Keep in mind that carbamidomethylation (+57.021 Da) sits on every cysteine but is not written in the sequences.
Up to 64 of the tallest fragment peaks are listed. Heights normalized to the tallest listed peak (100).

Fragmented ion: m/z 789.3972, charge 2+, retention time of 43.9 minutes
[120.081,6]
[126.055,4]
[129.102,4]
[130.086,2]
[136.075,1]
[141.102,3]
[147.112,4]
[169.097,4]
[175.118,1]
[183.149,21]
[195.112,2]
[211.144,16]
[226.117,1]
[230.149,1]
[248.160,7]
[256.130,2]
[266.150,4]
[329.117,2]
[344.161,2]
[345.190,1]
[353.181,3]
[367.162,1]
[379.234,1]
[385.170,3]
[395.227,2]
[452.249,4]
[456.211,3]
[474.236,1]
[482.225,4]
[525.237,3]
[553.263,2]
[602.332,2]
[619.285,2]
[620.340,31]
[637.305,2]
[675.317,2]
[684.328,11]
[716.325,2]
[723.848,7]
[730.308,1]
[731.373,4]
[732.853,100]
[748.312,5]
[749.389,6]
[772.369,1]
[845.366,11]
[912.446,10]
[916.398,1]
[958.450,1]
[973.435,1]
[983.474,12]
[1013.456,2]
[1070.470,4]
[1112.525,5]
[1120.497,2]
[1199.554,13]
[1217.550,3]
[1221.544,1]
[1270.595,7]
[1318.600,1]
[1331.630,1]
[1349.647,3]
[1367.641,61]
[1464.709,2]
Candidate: IPPASEAYEPAGFTK (prob. 0.99)
Modified residues: none | Share of listed intensity explained: 87% | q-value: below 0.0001 | Observed mass: 1576.780 Da | Residues the ladder does not order: P10-A11
Fragment ions: F immonium = 120.08, y1-18 = 129.10, y1-17 = 130.09, Y immonium = 136.08, internal PA-28 = 141.10, y1 = 147.11, internal PA = 169.10, a2 = 183.15, internal PP = 195.11, b2 = 211.14, internal PAG = 226.12, y2-18 = 230.15, y2 = 248.16, internal PAS = 256.13, internal PPA = 266.15, internal PPAS = 353.18, b4 = 379.23, internal PASE = 385.17, y3 = 395.23, y4 = 452.25, internal PASEA = 456.21, internal PAGFT = 474.24, internal PPASE = 482.23, internal PPASEA = 553.26, y6-18 = 602.33, y6 = 620.34, y13-18^2 = 675.32, y13^2 = 684.33, y14-18^2 = 723.85, y7-18 = 731.37, y14^2 = 732.85, y7 = 749.39, y8 = 912.45, b9 = 958.45, y9 = 983.47, y10 = 1112.53, y11 = 1199.55, y12 = 1270.60, y13-18 = 1349.65, y13 = 1367.64, y14 = 1464.71

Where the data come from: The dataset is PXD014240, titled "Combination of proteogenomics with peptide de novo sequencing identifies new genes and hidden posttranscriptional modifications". The sample was sourced from Sordaria macrospora. Experimental condition: strain: R19027 (wild type); genotype: wild type; genome: PRJNA391581; material: mycelium; time: 7 days; medium: BMM liquid medium; method: trypsin digestion, pH 8. Proteolysis: trypsin.